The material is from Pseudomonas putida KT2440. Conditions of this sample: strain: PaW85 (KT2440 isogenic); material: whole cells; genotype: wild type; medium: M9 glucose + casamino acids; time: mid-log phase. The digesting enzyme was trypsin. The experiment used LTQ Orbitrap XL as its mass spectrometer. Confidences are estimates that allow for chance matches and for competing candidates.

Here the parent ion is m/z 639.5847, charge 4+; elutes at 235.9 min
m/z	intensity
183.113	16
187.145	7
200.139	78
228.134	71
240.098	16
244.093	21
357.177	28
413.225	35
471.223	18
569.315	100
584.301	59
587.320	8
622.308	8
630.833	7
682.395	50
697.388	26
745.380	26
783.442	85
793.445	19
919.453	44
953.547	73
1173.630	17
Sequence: NLDQLIQQINDSGYGLTLGVHTR (0.80) or NLDQLIEQINNSGYGLTLGVHTR (0.15)
Measured neutral mass: 2554.310 Da
Ion assignments (best match):
| m/z | ion |
|---|---|
| 569.315 | y5 |
| 783.442 | y7 |
| 200.139 | a2 |
| 953.547 | y9 |
| 228.134 | b2 |
| 584.301 | b5 |
| 682.395 | y6 |
| 413.225 | y3 |
| 357.177 | int LDQ |
| 697.388 | b6 |
| 745.380 | y14^2 |
| 244.093 | int DQ |
| 471.223 | b4 |
| 1173.630 | y11 |
| 587.320 | y11^2 |
| 630.833 | y12^2 |